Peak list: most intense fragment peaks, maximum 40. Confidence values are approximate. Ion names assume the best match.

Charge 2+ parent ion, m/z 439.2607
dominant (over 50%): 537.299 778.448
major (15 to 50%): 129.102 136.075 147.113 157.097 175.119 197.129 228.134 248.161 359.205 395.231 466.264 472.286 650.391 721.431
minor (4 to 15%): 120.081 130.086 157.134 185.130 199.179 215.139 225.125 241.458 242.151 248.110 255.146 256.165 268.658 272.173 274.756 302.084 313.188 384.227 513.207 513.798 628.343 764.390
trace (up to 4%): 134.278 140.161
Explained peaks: 147.113 [y1 +K], 248.161 [y2 +T], 395.231 [y3 +F], 466.264 [y4 +A], 537.299 [y5 +A], 650.391 [y6 +L], 721.431 [y7 +A], 778.448 [y8 +G], 157.097 [b2 +VG], 228.134 [b3 +A], 130.086 [y1-NH3], 225.125 [y4-NH3++], 129.102 [a2], 157.134 [int. AL-CO], 185.130 [int. AL], 242.151 [int. GAL], 256.165 [int. ALA], 313.188 [int. GALA], 120.081 [immonium F]
First choice: VGALAAFTK (prob. 0.99)
Mods: none
Monoisotopic mass: 876.5069 Da
Error: -0.1 ppm
Intensity explained: 68%
Cleavages seen: 8 of 8
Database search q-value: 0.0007
Observed mass: 876.507 Da

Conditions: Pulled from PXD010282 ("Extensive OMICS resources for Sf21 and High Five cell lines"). Species listed for the study: Spodoptera frugiperda and Trichoplusia ni. Conditions of this sample: strain: High Five; material: cells; extract: tryptic peptides, high pH reversed-phase prefractionated; method: MaxQuant Andromeda peak list, HCD FTMS. The digestion used trypsin. Fragments with a clear isotope pattern were recalculated as singly charged ions.